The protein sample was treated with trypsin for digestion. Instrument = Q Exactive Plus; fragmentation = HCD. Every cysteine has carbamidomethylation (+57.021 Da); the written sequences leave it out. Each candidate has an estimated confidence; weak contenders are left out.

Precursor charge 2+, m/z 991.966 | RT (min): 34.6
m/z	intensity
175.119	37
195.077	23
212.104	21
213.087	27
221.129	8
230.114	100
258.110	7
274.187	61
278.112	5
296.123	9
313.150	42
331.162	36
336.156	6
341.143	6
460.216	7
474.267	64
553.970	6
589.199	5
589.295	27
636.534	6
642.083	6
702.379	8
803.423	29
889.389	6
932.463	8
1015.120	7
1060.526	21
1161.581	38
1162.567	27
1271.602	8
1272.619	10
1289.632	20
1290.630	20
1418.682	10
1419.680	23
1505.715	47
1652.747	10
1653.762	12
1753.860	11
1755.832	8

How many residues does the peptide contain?
It has 17 residues.

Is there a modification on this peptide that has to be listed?
No, there is none to report.

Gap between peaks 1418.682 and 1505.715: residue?
The spacing comes out at 87.033. That corresponds to serine (S), residue mass 87.032.

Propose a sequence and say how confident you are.
TQTFSEQTQETIDAEVR (0.99)

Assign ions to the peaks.
y1	175.119
b2-18	212.104
b2-17	213.087
b2	230.114
EQ internal	258.110
y2	274.187
b3-18	313.150
b3	331.162
TFS internal	336.156
b4-18	460.216
y4	474.267
y5	589.295
y6	702.379
y7	803.423
y8	932.463
y9	1060.526
y10	1161.581
y11-17	1272.619
y11	1289.632
y11 M+1	1290.630
y12	1418.682
y13	1505.715

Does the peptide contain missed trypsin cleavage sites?
Zero missed sites.

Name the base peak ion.
m/z: 230.114 | Ion: b2 | Description: the first 2 residues (TQ), charge 1+

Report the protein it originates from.
ATP-dependent zinc metalloprotease FtsH (ftsH, A0A3G8M756, Methylocystis rosea), residues 538 to 554.